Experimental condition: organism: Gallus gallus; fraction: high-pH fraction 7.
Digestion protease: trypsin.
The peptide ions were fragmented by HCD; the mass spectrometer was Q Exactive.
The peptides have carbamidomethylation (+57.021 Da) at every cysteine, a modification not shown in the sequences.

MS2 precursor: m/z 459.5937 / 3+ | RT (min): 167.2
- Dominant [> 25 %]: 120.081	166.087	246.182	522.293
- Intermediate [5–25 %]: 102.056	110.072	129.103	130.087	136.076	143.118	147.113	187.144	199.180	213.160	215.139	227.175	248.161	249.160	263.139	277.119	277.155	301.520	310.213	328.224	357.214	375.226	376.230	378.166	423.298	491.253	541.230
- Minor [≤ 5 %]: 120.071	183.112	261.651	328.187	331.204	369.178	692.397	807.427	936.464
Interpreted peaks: y1 = 147.113, y2 = 246.182, y3 = 375.226, y4 = 522.293, y4++ = 261.651, y6 = 692.397, y7 = 807.427, y8 = 936.464, b2 = 227.175, b3 = 328.224, y1-H2O = 129.103, y1-NH3 = 130.087, y3-H2O = 357.214, b3-H2O = 310.213, b4-H2O = 423.298, a2 = 199.180, int LT-CO = 187.144, int LT = 215.139, int FE = 277.119, imm. E = 102.056, imm. F = 120.081
Ranking:
- ILTIEDGIFEVK [99%]
Modified residues: none; Molecular formula: C64H105N13O20; Precursor error: -0.4 ppm; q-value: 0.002; Measured neutral mass: 1375.759 Da